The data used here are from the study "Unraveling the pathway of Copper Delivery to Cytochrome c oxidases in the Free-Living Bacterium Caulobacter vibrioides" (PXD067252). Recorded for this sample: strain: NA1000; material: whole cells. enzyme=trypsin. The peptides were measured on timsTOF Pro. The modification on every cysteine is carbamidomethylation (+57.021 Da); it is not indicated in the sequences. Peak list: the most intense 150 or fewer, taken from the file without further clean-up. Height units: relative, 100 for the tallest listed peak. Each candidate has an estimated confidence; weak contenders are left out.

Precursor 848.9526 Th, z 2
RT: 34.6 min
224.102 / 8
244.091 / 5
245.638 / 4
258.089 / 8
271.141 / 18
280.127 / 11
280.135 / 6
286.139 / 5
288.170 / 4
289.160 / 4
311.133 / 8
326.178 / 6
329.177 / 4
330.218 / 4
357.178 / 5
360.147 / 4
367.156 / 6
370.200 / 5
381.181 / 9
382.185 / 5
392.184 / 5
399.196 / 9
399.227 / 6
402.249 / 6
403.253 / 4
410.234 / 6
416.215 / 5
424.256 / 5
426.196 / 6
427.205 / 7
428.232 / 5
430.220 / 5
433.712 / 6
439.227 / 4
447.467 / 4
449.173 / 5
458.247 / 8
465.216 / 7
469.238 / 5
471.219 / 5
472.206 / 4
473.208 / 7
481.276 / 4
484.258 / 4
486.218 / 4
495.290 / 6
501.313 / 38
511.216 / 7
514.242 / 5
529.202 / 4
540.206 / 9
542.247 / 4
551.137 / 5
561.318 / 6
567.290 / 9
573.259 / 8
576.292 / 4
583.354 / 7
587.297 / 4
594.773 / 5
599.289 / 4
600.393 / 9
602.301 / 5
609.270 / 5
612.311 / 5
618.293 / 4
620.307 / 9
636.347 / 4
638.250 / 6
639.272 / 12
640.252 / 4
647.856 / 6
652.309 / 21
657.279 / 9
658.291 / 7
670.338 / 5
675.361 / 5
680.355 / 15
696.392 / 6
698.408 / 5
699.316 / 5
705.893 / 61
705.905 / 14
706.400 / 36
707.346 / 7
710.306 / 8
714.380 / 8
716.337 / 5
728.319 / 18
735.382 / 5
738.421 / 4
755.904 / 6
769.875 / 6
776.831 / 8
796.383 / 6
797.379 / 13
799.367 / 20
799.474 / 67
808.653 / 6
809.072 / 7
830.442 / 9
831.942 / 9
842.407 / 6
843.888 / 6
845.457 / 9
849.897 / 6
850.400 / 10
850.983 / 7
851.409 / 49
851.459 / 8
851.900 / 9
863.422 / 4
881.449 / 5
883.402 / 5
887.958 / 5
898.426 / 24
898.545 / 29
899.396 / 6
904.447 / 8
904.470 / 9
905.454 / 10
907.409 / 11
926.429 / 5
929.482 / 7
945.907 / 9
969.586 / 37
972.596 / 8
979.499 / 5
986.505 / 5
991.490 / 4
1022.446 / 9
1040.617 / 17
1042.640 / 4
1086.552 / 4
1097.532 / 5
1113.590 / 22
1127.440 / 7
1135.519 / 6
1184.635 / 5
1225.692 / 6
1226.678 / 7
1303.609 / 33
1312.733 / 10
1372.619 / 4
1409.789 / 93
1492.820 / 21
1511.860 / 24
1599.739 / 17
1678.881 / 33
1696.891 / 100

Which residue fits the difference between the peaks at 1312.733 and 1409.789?
Delta = 97.056; match: proline (P) (residue mass 97.053).

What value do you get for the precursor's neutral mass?
It is 1695.891 Da, since (m/z − 1.00728) × 2 gives that value.

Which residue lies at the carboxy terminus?
That is arginine (R).

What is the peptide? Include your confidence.
GETPSGQAAVAQVVLNR [almost certain]

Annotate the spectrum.
int QAA (271.141), int TPS (286.139), y2 (289.160), b4-H2O (367.156), y3 (402.249), b5 (472.206), y4 (501.313), b6-H2O (511.216), y5-NH3 (583.354), y5 (600.393), b7-H2O (639.272), b7-NH3 (640.252), y13-H2O(2+) (647.856), b7 (657.279), y14-H2O(2+) (696.392), b8-H2O (710.306), b8 (728.319), b9 (799.367), y7 (799.474), b10 (898.426), y8 (898.545), y9 (969.586), y10 (1040.617), b12 (1097.532), y12 (1225.692), y13 (1312.733), y14 (1409.789), y15-H2O (1492.820), precursor (1696.891)